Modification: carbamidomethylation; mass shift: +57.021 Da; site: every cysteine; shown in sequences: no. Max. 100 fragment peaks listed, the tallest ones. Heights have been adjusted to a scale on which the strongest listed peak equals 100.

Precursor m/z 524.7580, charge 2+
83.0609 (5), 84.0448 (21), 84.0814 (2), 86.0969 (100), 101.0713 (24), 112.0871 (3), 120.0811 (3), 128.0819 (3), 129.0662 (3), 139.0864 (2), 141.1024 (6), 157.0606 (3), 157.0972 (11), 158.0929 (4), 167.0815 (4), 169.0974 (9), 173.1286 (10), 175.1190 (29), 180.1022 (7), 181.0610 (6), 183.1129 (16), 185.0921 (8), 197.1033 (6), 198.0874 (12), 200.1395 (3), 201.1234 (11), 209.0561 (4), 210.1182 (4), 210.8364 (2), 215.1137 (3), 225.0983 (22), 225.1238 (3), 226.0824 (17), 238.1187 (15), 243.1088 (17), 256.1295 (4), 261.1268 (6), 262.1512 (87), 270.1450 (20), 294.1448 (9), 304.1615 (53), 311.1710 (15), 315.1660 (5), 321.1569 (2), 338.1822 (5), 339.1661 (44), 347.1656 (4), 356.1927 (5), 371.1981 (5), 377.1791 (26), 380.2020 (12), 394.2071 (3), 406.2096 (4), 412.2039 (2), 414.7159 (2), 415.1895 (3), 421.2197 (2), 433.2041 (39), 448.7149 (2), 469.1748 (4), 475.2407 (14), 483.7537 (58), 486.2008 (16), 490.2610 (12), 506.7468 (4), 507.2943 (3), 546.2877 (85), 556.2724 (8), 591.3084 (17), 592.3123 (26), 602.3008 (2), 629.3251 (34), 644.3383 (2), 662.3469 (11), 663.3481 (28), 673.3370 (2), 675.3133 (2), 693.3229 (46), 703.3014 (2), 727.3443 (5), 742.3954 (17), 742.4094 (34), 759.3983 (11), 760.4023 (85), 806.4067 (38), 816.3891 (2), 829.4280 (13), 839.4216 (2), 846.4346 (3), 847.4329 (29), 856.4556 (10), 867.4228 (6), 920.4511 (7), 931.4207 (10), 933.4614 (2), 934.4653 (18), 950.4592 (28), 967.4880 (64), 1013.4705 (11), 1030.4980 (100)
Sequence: QNLM(+15.99)LEER
ID confidence: 99%
Close rivals: -
Modified residues: oxidation on M4
Monoisotopic mass: 1047.5019 Da
Error: -0.4 ppm
Share of listed intensity explained: 41%
Backbone bonds with an ion: 7 of 7
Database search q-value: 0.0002
From protein: Putative subtilase family protein (NCAV_0189, A0A2K5AP55)
Protein positions: 866-873
Species: Candidatus Nitrosocaldus
Precursor neutral mass: 1047.501 Da
Labelled peaks:
86.0969  Imm-L/I
546.2877  y4
304.1615  y2
693.3229  y5
339.1661  b3-NH3
433.2041  y3
806.4067  y6
742.4094  y6-CH4SO
629.3251  y5-CH4SO
175.1190  y1
101.0713  a1
225.0983  b2-H2O
84.0448  Imm-E-H2O
226.0824  b2-NH3
243.1088  b2
486.2008  b4-NH3
856.4556  y7-CH4SO
920.4511  y7
727.3443  b6-H2O
338.1822  b3-H2O
315.1660  y5-CH4SO(2+)
356.1927  b3
158.0929  y1-NH3
347.1656  y5(2+)
112.0871  Imm-R-NH3
215.1137  a2
415.1895  y3-H2O
675.3133  y5-H2O

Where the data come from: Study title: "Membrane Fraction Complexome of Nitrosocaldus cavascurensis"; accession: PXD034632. Sample organism: Candidatus Nitrosocaldus cavascurensis. Sample conditions: material: cell membrane fraction; medium: freshwater medium with 1 mM ammonium chloride and 1 mM pyruvate; setting: bioreactor batch culture at 68 °C, pH 7.0; extract: n-dodecyl-beta-D-maltoside solubilized membrane proteins, blue-native PAGE gel bands. Enzymatic digestion was performed using trypsin. Source instrument: Q Exactive HF. Fragment peaks have been charge-reduced to 1+ wherever their charge could be determined.